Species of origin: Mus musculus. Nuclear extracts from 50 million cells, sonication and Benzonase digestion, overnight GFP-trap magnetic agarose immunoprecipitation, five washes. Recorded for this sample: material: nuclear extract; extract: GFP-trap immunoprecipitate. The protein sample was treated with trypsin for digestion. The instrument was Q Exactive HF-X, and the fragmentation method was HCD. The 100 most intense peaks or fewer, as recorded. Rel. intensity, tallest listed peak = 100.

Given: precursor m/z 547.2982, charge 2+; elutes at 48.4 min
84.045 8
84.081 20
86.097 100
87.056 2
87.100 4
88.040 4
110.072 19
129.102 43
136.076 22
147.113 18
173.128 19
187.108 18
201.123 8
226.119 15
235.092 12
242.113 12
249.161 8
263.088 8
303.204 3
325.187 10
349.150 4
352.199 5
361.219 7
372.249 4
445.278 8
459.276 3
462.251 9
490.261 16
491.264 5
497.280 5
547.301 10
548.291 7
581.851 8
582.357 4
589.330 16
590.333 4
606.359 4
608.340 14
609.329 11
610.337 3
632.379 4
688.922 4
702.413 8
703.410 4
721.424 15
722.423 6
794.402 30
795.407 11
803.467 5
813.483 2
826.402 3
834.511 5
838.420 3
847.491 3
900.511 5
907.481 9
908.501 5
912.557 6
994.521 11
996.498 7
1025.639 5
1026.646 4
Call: VSIGQFSEVK (0.99)
Modifications: none
Elemental formula: C49H80N12O16
Calculated monoisotopic mass: 1092.5815 Da
Error: +0.3 ppm
Intensity explained: 47%
Cleavages seen: 6 of 9
Organism: Mus musculus
Assigned peaks:
| m/z | ion |
|---|---|
| 84.045 | imm. E-18 |
| 84.081 | imm. K-17 |
| 86.097 | imm. L/I |
| 87.100 | imm. L/I 13C |
| 129.102 | y1-18 |
| 147.113 | y1 |
| 187.108 | b2 |
| 462.251 | y4 |
| 547.301 | precursor^2 |
| 609.329 | y5 |
| 610.337 | y5 13C |
| 794.402 | y7 |
| 795.407 | y7 13C |
| 907.481 | y8 |
| 994.521 | y9 |
Probable second peptide in the scan: KVPQVSTPTLVEVSR (3+), giving y3 361.219, y4 490.261, y5 589.330, y6 702.413, y7 803.467, y8 900.511